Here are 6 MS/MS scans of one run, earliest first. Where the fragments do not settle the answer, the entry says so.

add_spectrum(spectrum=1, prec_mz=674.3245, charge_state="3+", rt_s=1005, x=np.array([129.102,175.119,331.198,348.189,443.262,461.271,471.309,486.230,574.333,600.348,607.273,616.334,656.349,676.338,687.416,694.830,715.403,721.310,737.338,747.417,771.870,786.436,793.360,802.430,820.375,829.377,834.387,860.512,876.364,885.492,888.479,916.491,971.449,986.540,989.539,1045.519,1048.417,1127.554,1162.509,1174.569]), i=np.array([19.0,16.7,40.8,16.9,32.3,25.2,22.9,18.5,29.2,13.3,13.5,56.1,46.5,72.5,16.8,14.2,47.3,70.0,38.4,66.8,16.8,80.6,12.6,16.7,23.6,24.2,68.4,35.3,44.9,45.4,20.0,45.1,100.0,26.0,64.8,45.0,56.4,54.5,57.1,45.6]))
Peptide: GKIDAM(+15.99)FNGVHINSTEDR selected as M+1
Est. probability: 90%
Molecular formula: C84H134N26O30S
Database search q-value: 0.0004
Neutral mass: 2019.952 Da (M+1 peak)
Residues whose order the peaks leave open: G1-M6, F7-N8, G9-V10, S14-D17
Assignments: 175.12 = y1 | 486.23 = y8²⁺ | 607.27 = y5 | 694.83 = y12²⁺ | 721.31 = y6 | 834.39 = y7 | 971.45 = y8 | 1127.55 = y10

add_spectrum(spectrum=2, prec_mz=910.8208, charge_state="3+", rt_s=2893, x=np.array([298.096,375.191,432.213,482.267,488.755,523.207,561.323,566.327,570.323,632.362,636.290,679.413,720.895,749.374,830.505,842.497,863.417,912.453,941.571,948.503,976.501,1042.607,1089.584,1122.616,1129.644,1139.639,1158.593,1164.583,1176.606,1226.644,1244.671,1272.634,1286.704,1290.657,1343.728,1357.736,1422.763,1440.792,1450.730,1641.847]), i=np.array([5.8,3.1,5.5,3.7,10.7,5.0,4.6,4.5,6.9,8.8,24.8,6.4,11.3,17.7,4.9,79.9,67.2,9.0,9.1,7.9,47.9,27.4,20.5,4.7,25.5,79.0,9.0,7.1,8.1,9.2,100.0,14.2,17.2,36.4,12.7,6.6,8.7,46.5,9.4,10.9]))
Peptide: HC(+57.02)PGAILNIISNPVN(+0.98)STVPIAAETLK
Est. probability: 99%
Molecular formula: C120H200N32O38S
Precursor mass error: -0.6 ppm
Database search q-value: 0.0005
Source protein: Malate dehydrogenase (PPAR00522_LOCUS17819, A0A6U0Y689)
Neutral mass: 2729.441 Da
Residues whose order the peaks leave open: H1-C2, P3-A5, P19-I20, A22-K26
Assignments: 298.10 = b2 | 375.19 = b7²⁺ | 432.21 = b8²⁺ | 488.76 = b9²⁺ | 523.21 = b5 | 561.32 = y5 | 566.33 = internal PGAILN | 632.36 = y6 | 636.29 = b6 | 720.90 = y14²⁺ | 749.37 = b7 | 842.50 = y8 | 863.42 = b8 | 941.57 = y9 | 948.50 = a9 | 976.50 = b9 | 1042.61 = y10 | 1089.58 = b10 | 1129.64 = y11 | 1176.61 = b11 | 1244.67 = y12 | 1290.66 = b12 | 1343.73 = y13 | 1440.79 = y14

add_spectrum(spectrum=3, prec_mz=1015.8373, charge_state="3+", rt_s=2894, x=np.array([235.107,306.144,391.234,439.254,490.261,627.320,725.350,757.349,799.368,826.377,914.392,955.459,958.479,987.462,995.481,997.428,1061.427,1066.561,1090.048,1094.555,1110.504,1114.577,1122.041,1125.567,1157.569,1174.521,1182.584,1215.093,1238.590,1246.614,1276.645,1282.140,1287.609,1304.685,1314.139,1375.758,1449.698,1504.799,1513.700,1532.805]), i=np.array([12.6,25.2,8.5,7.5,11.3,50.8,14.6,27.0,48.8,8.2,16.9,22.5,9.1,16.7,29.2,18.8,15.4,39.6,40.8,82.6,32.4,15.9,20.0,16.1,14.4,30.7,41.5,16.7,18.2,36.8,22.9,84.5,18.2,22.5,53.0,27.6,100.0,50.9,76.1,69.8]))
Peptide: unidentified
Neutral mass: 3044.490 Da

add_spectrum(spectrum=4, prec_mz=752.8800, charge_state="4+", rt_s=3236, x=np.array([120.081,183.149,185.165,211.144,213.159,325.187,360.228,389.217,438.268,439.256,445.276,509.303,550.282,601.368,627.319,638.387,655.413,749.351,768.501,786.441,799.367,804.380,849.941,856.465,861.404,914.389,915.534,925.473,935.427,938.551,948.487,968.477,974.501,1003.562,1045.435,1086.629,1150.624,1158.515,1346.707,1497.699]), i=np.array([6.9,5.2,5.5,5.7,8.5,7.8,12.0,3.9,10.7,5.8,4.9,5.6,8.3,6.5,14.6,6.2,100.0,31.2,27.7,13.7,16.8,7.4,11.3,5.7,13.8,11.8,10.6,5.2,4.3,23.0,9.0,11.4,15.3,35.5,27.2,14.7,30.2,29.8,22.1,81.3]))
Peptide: YAAIAQN(+0.98)AGLVPIVEPEILMDGDHSIDR
Est. probability: 70%
Competing matches: YAAIAQ(+0.98)NAGLVPIVEPEILMDGDHSIDR (prob. 10%)
Neutral mass: 3007.491 Da
Assignments (first sequence): 439.26 = internal PIVE | 627.32 = y5 | 749.35 = y13²⁺ | 799.37 = y7 | 804.38 = b8 | 861.40 = b9 | 914.39 = y8 | 925.47 = y26³⁺ | 968.48 = y17²⁺ | 974.50 = b10 | 1045.44 = y9 | 1158.52 = y10 | 1497.70 = y13

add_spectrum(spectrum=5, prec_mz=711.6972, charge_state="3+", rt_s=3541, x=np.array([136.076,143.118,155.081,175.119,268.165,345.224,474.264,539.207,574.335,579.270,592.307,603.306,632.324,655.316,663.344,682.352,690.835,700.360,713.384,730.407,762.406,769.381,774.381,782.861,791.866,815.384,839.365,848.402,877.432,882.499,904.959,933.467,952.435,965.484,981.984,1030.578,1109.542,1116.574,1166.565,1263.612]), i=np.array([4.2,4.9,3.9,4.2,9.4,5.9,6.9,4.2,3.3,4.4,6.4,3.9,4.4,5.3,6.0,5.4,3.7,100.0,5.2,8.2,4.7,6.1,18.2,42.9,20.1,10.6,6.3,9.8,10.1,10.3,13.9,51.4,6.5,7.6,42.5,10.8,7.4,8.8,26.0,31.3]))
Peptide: GIPGLLWETSLLDPEEGIR and a potassium ion in place of a proton (+37.956 Da), position not fixed by the fragments
Est. probability: 90%
Source protein: Citrate synthase (PPAR00522_LOCUS15355, A0A6U0X887)
Neutral mass: 2132.070 Da
Assignments: 143.12 = a2 | 155.08 = internal PG | 175.12 = y1 | 268.17 = b3 | 345.22 = y3 | 474.26 = y4 | 603.31 = y5 | 682.35 = y6-H2O | 700.36 = y6 | 782.86 = y13-H2O²⁺ | 791.87 = y13²⁺ | 815.38 = y7 | 848.40 = y14²⁺ | 904.96 = y15²⁺ | 933.47 = y16²⁺ | 981.98 = y17²⁺

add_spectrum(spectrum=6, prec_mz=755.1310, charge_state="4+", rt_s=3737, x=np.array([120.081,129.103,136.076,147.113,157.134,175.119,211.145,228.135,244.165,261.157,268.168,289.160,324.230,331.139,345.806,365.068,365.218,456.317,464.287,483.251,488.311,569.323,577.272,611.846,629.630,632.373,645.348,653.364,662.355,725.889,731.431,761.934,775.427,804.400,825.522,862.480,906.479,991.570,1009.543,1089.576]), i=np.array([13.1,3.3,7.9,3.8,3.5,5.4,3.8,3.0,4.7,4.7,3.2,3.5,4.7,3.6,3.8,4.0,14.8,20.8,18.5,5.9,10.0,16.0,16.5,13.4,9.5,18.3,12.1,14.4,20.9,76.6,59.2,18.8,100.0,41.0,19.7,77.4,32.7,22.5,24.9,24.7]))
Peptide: VPPAVPGIMFLSGGQSEMEATLNLNAMNK selected as M+1
Est. probability: 90%
Molecular formula: C131H214N34O41S3
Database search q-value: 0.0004
Source protein: Fructose-bisphosphate aldolase (A6XGS0)
Neutral mass: 3016.495 Da (M+1 peak)
Residues whose order the peaks leave open: V1-A4, P6-I8, L11-E19, A20-L22, N23-L24, N25-M27
Assignments: 120.08 = Imm-F | 129.10 = y1-H2O | 147.11 = y1 | 261.16 = y2 | 365.22 = b4 | 464.29 = b5 | 577.27 = y5 | 731.43 = b8 | 804.40 = y7 | 862.48 = b9 | 1009.54 = b10 | 1089.58 = y10

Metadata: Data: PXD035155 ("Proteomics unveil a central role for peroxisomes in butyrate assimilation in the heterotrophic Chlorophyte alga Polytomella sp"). The sample comes from Polytomella sp. SAG 198.80. The study asks which metabolic pathways let the non-photosynthetic green alga Polytomella sp. assimilate butyrate, a volatile fatty acid found in dark fermentation effluents. Cells were grown on acetate or butyrate at 1 gC/L, sampled in exponential phase and compared by label-free quantitative proteomics, with three biological replicates per carbon source. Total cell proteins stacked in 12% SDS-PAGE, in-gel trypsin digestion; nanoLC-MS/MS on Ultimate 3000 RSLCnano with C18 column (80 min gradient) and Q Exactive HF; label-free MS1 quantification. Sample conditions: strain: SAG 198.80; material: cells; medium: HBP medium with butyrate (1 gC/L); time: exponential growth phase. Proteins were cut into peptides with trypsin. Which instrument? Q Exactive HF.